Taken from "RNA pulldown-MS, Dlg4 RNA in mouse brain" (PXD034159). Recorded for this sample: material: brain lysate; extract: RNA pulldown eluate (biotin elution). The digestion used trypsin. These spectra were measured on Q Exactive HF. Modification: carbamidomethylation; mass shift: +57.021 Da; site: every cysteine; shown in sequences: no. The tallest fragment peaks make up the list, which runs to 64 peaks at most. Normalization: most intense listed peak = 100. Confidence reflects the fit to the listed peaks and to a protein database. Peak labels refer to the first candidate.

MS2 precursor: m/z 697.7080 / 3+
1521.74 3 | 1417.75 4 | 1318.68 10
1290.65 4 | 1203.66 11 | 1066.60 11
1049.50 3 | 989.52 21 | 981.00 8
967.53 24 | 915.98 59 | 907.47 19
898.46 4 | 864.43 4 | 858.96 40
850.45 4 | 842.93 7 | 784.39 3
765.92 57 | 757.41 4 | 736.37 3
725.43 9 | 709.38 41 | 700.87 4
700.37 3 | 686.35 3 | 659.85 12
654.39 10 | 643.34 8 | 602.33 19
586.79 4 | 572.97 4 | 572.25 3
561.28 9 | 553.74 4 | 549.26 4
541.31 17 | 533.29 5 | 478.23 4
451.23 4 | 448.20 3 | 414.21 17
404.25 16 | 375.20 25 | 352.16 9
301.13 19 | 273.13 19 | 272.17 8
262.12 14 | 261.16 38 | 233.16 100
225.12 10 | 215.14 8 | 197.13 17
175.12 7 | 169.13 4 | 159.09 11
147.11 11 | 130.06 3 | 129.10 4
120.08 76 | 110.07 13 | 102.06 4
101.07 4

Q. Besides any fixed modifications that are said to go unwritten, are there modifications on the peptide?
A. No, nothing to report.

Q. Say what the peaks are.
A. y1 +K 147.11; y4 +SAV 404.25; y5 +H 541.31; y6 +L 654.39; y7 +A 725.43; y9 +NQ 967.53; y10 +V 1066.60; y11 +H 1203.66; y11(2+) 602.33; y12 +D 1318.68; y12(2+) 659.85; y13 +V 1417.75; y13(2+) 709.38; y14(2+) +I 765.92; y15(2+) +W 858.96; y15(3+) 572.97; y16(2+) +N 915.98; y17(2+) +F 989.52; b2 +LF 261.16; b3 +N 375.20; b4 +W 561.28; y1-18 129.10; y13-18(2+) 700.37; y13-17(2+) 700.87; y14-17(2+) 757.41; y15-17(2+) 850.45; y16-17(2+) 907.47; y17-17(2+) 981.00; a2 233.16; a4 533.29; int. FN 262.12; int. NW-28 273.13; int. NW 301.13; int. VDH 352.16; int. NWI 414.21; int. FNW 448.20; int. VDHV 451.23; Q immonium 101.07; H immonium 110.07; F immonium 120.08; W immonium 159.09

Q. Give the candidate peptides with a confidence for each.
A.
* LFNWIVDHVNQALHSAVK	99%